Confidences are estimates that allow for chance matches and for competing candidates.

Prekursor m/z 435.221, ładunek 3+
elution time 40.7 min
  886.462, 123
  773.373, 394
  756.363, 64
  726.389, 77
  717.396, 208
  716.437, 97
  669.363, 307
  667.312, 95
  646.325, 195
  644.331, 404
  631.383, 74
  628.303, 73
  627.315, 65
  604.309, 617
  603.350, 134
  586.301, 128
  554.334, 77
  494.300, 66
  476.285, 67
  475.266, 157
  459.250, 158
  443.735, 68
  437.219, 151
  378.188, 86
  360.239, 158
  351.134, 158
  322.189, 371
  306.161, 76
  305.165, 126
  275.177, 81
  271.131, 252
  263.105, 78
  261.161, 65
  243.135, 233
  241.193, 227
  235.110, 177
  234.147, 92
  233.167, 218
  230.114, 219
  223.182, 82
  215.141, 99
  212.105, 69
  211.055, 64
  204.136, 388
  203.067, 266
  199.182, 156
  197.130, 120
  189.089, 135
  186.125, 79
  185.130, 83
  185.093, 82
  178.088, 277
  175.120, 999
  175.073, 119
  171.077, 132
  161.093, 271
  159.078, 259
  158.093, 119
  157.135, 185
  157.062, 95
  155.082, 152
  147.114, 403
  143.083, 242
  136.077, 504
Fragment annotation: 175.120 (y1), 322.189 (y2), 459.250 (y3), 644.331 (y5), 773.373 (y6), 886.462 (y7), 443.735 (y7++), 189.089 (b2), 158.093 (y1-NH3), 305.165 (y2-NH3), 378.188 (y6-H2O++), 171.077 (b2-H2O), 161.093 (a2), 212.105 (internal TGA-H2O), 230.114 (internal TGA)
Peptide: STTGALEGQHFR, probability 99%
Modifications: none | Chemical formula: C55H86N18O19 | Explained intensity: 31% | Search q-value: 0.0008 | Peptide ends: one end was not made by the enzyme

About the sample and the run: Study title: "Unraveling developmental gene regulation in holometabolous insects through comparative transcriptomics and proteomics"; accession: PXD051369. The sample analysed here came from Bombyx mori. Recorded for this sample: material: whole animal; time: egg, freshly laid (white); stage: egg. Proteins were cut into peptides with trypsin. Mass spectrometer Orbitrap Exploris 480, fragmentation HCD.